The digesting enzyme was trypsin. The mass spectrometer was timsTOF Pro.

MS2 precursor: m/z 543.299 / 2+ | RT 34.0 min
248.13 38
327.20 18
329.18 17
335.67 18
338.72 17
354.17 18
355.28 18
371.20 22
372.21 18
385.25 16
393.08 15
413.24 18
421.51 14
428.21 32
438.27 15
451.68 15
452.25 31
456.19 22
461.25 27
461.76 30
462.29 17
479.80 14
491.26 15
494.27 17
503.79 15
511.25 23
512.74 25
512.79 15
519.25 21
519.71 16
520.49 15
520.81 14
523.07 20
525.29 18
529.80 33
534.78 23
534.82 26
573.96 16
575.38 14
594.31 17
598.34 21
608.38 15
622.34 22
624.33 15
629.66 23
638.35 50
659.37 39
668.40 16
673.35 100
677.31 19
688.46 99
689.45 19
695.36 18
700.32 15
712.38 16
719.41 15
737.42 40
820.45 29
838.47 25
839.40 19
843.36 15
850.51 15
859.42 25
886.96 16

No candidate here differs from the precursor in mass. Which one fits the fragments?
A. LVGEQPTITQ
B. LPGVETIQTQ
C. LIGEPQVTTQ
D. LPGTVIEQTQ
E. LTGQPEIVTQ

C = LIGEPQVTTQ. Count the b and y ions that match: 3 for A, 2 for B, 7 for C, 2 for D and 2 for E.

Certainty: 90%
Interpreted peaks: y2 = 248.13, internal QVT = 329.18, a4 = 385.25, b4 = 413.24, prec-NH3++ = 534.78, b6 = 638.35, y6 = 673.35, b7-H2O = 719.41, b7 = 737.42, b8-H2O = 820.45, b8 = 838.47, y8 = 859.42